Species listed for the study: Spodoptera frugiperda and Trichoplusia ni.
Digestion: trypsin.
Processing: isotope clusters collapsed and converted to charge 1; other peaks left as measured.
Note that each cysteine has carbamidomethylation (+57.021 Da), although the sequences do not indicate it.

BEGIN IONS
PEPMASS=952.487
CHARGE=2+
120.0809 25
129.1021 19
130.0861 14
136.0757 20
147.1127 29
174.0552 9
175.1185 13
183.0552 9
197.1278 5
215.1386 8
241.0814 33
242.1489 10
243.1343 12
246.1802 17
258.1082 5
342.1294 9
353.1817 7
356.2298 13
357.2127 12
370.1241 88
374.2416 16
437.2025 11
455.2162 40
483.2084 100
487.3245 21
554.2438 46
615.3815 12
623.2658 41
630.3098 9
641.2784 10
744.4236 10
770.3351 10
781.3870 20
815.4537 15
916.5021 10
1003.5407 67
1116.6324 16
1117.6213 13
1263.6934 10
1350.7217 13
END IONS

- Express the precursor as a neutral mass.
  Taking the proton mass 1.00728 off the m/z and then multiplying by 2 gives 1902.959 Da.

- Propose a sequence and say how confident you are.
  [Gln->pyro-Glu]-QEELASFISTAEQLQVK
Posterior probability: 0.99

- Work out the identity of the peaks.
  y1 = 147.11; y2 = 246.18; y3 = 374.24; y4 = 487.32; y5 = 615.38; y6 = 744.42; y7 = 815.45; y8 = 916.50; y9 = 1003.54; y10 = 1116.63; y11 = 1263.69; y12 = 1350.72; b2 = 241.08; b3 = 370.12; b4 = 483.21; b5 = 554.24; b6 = 641.28; y1-18 = 129.10; y1-17 = 130.09; y3-18 = 356.23; y3-17 = 357.21; b6-18 = 623.27; b7-18 = 770.34; a3 = 342.13; a4 = 455.22; int EL-28 = 215.14; int QL = 242.15; int EL = 243.13; int EQ = 258.11; imm(F) = 120.08

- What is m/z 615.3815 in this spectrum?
  m/z 615.3815: y5, the last 5 residues (QLQVK), charge 1+.

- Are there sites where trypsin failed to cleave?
  It has none.

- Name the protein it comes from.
  Uncharacterized protein LOC118269558 isoform X1 (LOC118269558, A0A9R0D583, Spodoptera frugiperda), residues 97 to 113 (not unique: other genes encoding it, 2).